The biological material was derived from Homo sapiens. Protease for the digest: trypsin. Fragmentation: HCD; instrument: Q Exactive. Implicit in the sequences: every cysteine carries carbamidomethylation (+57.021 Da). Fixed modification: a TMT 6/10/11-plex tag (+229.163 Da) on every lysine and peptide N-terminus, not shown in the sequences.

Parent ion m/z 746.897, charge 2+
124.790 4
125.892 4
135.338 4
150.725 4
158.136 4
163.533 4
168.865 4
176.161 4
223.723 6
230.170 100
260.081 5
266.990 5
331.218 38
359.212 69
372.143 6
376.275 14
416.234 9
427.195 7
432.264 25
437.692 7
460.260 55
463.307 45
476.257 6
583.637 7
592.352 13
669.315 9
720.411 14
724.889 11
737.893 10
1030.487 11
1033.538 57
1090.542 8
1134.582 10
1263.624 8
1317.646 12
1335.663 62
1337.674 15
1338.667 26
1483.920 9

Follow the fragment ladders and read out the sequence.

Precursor m/z = 746.897, charge = 2+, neutral mass = 1491.779 Da.

y ladder, read from the C-terminal end, beginning with water plus a proton (19.018):
y1 376.275: +357.257 = K(+229.16)
y2 463.307: +87.032 = S
y3 592.352: +129.045 = E
y4 720.411: +128.059 = Q
y? 1033.538: +313.127 = an unresolved gap
y? 1134.582: +101.044 = T
From the final y ion to the full peptide (MH+): 358.20 = E with the terminal +229.16

b fragments, read from the N-terminus, starting with one proton (1.007):
b1 359.212: +358.205 = E with the terminal +229.16
b2 460.260: +101.048 = T
b? 1030.487: +570.227 = an unresolved gap
Final b -> MH+ less water: 444.29 = perhaps K(+229.16) + S (order unknown)

Putting the steps together: ET[313.127 Da]QESK. This is not a full sequence.

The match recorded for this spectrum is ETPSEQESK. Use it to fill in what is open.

Gap 313.127 -> PSE (313.127)
Whole peptide: calculated 1491.782 Da, measured 1491.779.

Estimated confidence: firm, 99%
Annotation:
230.170 tag ion
331.218 a1
359.212 b1
376.275 y1
432.264 a2
460.260 b2
463.307 y2
592.352 y3
720.411 y4
737.893 p-H2O++
1030.487 b7
1033.538 y7
1134.582 y8